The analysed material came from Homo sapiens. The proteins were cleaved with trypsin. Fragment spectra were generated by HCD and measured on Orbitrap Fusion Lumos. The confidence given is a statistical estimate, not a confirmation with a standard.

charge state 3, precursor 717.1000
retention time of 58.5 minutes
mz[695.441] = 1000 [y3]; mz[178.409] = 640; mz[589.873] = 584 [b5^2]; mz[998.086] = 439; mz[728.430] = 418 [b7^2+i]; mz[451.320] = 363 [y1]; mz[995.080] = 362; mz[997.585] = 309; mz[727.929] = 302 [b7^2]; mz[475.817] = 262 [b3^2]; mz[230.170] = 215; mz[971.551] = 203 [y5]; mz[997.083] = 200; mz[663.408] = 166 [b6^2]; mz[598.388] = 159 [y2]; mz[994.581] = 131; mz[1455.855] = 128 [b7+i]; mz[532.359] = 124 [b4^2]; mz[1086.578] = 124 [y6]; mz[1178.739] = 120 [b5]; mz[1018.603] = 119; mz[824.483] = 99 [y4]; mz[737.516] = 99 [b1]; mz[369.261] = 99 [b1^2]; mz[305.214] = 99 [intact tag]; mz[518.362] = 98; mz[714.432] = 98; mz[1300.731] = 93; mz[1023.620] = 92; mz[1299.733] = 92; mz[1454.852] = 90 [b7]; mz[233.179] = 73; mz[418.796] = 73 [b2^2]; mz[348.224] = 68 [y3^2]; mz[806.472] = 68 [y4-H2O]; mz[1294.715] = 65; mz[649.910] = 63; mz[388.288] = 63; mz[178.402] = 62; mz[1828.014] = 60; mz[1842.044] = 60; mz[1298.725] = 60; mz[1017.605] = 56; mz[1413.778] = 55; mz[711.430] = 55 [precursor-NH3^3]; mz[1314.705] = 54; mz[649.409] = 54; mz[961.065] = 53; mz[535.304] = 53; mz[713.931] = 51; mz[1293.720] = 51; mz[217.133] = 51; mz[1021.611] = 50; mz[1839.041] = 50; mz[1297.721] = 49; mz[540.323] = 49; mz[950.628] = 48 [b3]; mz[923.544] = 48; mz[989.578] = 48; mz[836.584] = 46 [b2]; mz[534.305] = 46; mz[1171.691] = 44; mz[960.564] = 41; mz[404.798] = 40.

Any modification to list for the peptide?
Yes, the peptide is modified: a TMTpro tag on the N-terminus, a TMTpro tag on K1 and a TMTpro tag on K10.

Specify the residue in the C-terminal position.
That is lysine (K).

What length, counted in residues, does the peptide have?
The peptide has 10 residues.

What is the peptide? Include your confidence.
[TMTpro]-K[TMTpro]VNIDFEPFK[TMTpro]
Certainty: secure, 99%

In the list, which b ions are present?
b1, b2, b3, b4, b5, b6 and b7.

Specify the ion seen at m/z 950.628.
m/z 950.628 is assigned as b3, that is, the first 3 residues (KVN), charge 1+.

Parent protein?
Eukaryotic peptide chain release factor subunit 1 (ETF1, P62495), residues 109 to 118.

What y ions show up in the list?
y1, y2, y3, y4, y5 and y6.